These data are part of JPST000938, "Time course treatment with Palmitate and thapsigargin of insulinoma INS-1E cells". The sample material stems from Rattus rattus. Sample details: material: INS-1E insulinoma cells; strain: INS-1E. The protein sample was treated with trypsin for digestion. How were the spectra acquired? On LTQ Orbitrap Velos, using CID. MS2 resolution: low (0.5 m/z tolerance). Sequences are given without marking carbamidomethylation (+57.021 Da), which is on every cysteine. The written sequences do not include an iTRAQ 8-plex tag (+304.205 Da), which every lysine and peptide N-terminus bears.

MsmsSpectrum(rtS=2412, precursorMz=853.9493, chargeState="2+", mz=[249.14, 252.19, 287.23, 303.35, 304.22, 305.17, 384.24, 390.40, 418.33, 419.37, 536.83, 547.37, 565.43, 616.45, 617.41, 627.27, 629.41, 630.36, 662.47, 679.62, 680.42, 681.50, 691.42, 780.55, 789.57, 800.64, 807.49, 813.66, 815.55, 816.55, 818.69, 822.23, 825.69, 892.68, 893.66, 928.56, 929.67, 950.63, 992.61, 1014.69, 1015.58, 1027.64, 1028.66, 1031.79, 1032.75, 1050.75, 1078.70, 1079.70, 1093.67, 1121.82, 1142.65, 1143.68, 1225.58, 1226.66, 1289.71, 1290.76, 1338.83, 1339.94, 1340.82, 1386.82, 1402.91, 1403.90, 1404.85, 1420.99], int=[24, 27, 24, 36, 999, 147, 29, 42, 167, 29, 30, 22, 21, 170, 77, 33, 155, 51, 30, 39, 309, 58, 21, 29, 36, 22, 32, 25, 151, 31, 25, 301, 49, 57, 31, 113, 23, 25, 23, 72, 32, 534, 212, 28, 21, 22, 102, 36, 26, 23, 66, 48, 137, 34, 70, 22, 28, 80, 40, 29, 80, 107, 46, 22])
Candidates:
  IM(+15.99)N(+0.98)VIGEPIDER: 98%
Mods: oxidation on M2 and deamidation on N3
Elemental formula: C66[13C]7H123N18[15N]O25S
Monoisotopic mass: 1705.8863 Da
Error: -1.3 ppm
Matched intensity: 66%
Cleavages seen: 7 of 11
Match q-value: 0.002
Precursor neutral mass: 1705.884 Da
Residues whose order the peaks leave open: G6-E7, P8-D10, E11-R12
Fragment annotation:
y2-NH3	287.23
y2	304.22
a1	390.40
b1	418.33
b2-H2O	547.37
b2	565.43
y5	629.41
y5 M+1	630.36
b3-H2O	662.47
b3	680.42
b3 M+1	681.50
y7	815.55
y7 M+1	816.55
b5	892.68
b5 M+1	893.66
y8	928.56
y8 M+1	929.67
y9	1027.64
y9 M+1	1028.66
b7	1078.70
b7 M+1	1079.70
y10	1142.65
y10 M+1	1143.68
y11	1289.71
y11 M+1	1290.76
b10-NH3	1386.82
b10	1403.90
b10 M+1	1404.85